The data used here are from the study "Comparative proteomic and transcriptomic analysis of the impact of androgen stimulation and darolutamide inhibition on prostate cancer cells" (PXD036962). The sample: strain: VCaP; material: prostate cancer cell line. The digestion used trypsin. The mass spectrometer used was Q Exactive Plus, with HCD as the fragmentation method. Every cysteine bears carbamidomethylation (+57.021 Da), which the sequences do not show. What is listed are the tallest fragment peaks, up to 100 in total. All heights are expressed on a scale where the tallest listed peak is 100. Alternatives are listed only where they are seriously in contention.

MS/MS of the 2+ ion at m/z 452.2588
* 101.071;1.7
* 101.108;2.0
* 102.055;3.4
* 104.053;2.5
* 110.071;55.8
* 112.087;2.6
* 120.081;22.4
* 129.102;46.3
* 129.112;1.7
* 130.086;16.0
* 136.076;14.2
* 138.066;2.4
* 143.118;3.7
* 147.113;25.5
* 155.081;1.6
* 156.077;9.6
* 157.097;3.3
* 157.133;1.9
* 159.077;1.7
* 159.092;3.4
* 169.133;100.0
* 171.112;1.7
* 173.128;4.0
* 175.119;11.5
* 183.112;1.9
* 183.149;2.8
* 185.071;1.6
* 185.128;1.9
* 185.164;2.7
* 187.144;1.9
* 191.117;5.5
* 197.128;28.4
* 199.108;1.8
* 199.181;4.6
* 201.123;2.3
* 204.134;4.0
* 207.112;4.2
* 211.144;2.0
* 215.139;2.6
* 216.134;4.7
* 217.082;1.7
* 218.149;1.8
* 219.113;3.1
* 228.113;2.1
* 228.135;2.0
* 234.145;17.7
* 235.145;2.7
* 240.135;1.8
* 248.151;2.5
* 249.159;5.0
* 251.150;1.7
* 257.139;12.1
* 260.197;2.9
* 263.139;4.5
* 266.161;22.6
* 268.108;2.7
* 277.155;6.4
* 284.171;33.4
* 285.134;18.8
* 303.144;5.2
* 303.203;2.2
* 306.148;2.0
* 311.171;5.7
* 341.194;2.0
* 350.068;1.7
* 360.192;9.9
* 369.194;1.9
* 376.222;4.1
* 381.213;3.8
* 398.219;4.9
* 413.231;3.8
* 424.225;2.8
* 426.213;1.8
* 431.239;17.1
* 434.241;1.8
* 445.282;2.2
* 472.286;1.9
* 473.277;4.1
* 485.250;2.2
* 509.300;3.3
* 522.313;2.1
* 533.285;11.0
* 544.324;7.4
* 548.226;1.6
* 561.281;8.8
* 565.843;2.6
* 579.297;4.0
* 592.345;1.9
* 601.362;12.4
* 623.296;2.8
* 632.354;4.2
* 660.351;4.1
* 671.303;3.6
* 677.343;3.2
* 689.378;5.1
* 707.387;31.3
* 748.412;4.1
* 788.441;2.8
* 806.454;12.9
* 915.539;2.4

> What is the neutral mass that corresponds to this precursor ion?
It comes to 902.503 Da, via (m/z − 1.00728) × 2.

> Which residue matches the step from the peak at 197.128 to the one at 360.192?
It works out to 163.064, which fits tyrosine (Y) (residue mass 163.063).

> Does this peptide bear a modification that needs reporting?
None to report.

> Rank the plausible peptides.
PVYLFHK (confident, 99%)

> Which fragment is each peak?
K immonium (101.108), H immonium (110.071), F immonium (120.081), y1-H2O (129.102), y1-NH3 (130.086), Y immonium (136.076), y1 (147.113), a2 (169.133), b2 (197.128), int VY-CO (235.145), int YL-CO (249.159), int FH-CO (257.139), int VY (263.139), y2-H2O (266.161), int YL (277.155), y2 (284.171), int FH (285.134), b3 (360.192), int VYL (376.222), int LFH (398.219), y3-H2O (413.231), int YLF (424.225), y3 (431.239), a4 (445.282), b4 (473.277), y4 (544.324), int YLFH (561.281), y5 (707.387), y6 (806.454)

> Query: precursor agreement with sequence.
A theoretical m/z of 452.2580 puts the error at +1.8 ppm.

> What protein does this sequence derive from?
7SK snRNA methylphosphate capping enzyme (MEPCE, Q7L2J0), residues 677 to 683.